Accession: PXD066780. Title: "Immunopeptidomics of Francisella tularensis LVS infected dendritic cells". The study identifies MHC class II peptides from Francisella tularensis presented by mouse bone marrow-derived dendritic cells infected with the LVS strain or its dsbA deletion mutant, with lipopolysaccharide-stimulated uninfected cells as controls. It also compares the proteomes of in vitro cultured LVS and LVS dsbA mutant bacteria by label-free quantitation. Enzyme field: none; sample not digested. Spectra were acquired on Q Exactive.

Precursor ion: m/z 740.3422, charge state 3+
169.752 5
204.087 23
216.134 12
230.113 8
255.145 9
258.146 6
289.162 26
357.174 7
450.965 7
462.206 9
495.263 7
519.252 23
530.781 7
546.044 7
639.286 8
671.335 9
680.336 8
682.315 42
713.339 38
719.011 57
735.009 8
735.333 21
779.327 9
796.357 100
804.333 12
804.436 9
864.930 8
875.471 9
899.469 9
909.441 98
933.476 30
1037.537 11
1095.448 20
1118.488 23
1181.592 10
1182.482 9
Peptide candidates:
- EAARDNM(ox)FSGSKINYTENR, probability 99%
Error: -1.1 ppm | Intensity explained: 65% | Cleavages seen: 9 of 18 | Protein: Glucose-6-phosphate isomerase (Gpi, P06745) | Protein positions: 78-96 | Measured neutral mass: 2218.005 Da | Residues the ladder does not order: E1-M7, F8-S9, T16-E17, N18-R19
Annotation: 216.134 -> internal SK; 289.162 -> y2; 519.252 -> y4; 639.286 -> b6-H2O; 682.315 -> y5; 719.011 -> parent-CH4SO+++; 779.327 -> y6-NH3; 796.357 -> y6; 804.333 -> b7; 909.441 -> y7; 1037.537 -> y8; 1095.448 -> b10; 1118.488 -> b11-CH4SO; 1181.592 -> y10; 1182.482 -> b11